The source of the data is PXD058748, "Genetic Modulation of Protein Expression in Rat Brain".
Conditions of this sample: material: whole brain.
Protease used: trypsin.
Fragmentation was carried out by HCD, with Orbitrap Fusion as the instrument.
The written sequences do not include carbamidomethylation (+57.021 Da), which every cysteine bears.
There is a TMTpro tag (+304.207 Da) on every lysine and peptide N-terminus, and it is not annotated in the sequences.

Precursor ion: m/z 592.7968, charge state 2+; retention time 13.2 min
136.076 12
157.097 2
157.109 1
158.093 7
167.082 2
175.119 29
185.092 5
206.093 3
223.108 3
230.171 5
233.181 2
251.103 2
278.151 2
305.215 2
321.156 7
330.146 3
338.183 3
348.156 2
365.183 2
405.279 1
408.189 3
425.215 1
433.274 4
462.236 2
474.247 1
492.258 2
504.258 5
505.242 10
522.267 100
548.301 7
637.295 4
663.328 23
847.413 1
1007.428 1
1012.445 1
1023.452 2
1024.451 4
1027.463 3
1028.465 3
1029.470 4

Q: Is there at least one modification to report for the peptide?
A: The answer is no.

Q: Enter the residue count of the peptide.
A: 7 residues.

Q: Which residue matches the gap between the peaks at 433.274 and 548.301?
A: The gap comes to 115.027. The residue that fits is aspartate (D), residue mass 115.027.

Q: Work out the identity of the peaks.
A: 522.267 y4; 175.119 y1; 663.328 b3; 136.076 imm. Y; 505.242 y4-NH3; 158.093 y1-NH3; 321.156 y2-NH3; 548.301 b2; 504.258 y4-H2O; 185.092 internal PS; 637.295 y5; 433.274 b1; 223.108 internal SY-CO; 338.183 y2; 408.189 y3-NH3; 330.146 internal PSY-H2O; 167.082 internal PS-H2O; 157.097 internal PS-CO; 251.103 internal SY; 305.215 intact tag; 348.156 internal PSY; 847.413 b5; 157.109 y1-H2O; 405.279 a1; 425.215 y3

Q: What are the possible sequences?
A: QDDPSYR
Probability: 99%
Other possibilities: none

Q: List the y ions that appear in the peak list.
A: y1, y2, y3, y4 and y5.